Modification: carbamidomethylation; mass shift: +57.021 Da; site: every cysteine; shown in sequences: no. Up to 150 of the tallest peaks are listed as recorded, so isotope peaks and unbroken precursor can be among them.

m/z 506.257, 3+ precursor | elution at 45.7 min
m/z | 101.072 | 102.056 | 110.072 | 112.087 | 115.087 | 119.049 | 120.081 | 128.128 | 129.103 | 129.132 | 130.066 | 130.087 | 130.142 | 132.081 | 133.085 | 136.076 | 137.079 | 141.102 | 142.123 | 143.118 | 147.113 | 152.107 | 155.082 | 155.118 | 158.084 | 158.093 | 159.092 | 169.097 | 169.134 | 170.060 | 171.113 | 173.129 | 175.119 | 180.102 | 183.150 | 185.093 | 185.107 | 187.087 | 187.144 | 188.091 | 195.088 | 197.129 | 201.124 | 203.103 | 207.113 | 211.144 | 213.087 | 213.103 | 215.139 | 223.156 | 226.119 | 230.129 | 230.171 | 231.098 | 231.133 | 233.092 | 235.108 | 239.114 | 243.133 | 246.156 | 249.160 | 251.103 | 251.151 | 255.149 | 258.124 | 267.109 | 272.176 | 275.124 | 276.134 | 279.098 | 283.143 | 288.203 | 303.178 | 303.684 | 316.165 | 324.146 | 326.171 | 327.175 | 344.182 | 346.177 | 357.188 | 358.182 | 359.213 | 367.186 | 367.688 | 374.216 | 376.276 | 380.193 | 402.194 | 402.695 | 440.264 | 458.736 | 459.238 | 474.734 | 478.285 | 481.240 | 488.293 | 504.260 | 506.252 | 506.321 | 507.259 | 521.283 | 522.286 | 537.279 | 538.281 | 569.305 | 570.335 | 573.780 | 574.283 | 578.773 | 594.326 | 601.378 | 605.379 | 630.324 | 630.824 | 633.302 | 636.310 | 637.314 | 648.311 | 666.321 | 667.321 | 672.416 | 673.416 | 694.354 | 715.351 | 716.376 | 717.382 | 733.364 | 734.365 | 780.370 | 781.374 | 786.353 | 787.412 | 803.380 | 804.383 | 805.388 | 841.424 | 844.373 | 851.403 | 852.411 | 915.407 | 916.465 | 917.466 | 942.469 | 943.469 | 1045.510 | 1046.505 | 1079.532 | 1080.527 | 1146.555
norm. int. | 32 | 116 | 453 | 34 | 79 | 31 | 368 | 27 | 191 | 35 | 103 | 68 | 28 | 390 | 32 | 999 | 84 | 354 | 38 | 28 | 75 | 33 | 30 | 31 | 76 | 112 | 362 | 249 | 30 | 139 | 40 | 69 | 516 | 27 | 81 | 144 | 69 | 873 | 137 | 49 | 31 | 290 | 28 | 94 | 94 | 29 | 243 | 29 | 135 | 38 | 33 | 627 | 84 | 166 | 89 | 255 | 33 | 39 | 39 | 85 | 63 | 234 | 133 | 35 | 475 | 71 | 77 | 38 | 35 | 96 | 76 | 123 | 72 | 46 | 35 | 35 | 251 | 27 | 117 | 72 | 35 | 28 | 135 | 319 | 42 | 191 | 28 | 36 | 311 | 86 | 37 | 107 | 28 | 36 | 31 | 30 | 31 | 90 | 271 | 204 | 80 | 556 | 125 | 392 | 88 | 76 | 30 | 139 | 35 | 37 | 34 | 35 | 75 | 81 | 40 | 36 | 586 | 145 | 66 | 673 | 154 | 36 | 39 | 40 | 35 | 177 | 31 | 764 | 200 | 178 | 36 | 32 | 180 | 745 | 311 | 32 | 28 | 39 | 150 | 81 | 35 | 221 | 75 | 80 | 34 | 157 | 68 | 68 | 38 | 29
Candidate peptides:
  AWLTEIHEYAQR | 0.99
PTMs: none
Molecular formula: C69H101N19O20
Theoretical neutral mass: 1515.7470 Da
Cleavages seen: 10 of 11
Protein: Ras-related protein Rab-37 (RAB37, Q96AX2)
Protein positions: 123-134
Order not shown by the fragments: A1-W2
Labelled peaks:
101.072	Q immonium
102.056	E immonium
110.072	H immonium
112.087	R-NH3 immonium
136.076	Y immonium
137.079	Y immonium M+1
158.093	y1-NH3
159.092	W immonium
175.119	y1
230.129	a2
231.133	a2 M+1
258.124	b2
303.178	y2
326.171	LTE-H2O internal
327.175	LTE-H2O internal M+1
344.182	LTE internal
357.188	y3-NH3
374.216	y3
380.193	EIH internal
402.194	y6²⁺
402.695	y6²⁺ M+1
458.736	y7²⁺
459.238	y7²⁺ M+1
481.240	TEIH internal
537.279	y4
538.281	y4 M+1
573.780	y9²⁺
574.283	y9²⁺ M+1
630.324	y10²⁺
630.824	y10²⁺ M+1
648.311	y5-H2O
666.321	y5
667.321	y5 M+1
786.353	y6-NH3
803.380	y6
804.383	y6 M+1
805.388	y6 M+2
916.465	y7
917.466	y7 M+1
1045.510	y8
1046.505	y8 M+1
1146.555	y9

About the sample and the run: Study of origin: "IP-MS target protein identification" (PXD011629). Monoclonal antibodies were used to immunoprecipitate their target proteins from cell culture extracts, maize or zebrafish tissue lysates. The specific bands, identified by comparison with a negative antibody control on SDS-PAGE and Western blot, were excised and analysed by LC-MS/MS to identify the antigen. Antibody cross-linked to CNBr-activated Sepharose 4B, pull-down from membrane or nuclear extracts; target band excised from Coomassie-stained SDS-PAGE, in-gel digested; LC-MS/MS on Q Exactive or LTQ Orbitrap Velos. The sample: material: SDS-PAGE gel band of immunoprecipitate; treatment: immunoprecipitation with monoclonal antibody; extract: antibody pull-down, in-gel digest. Peptides were produced with trypsin as the protease. The peptide ions were fragmented by HCD.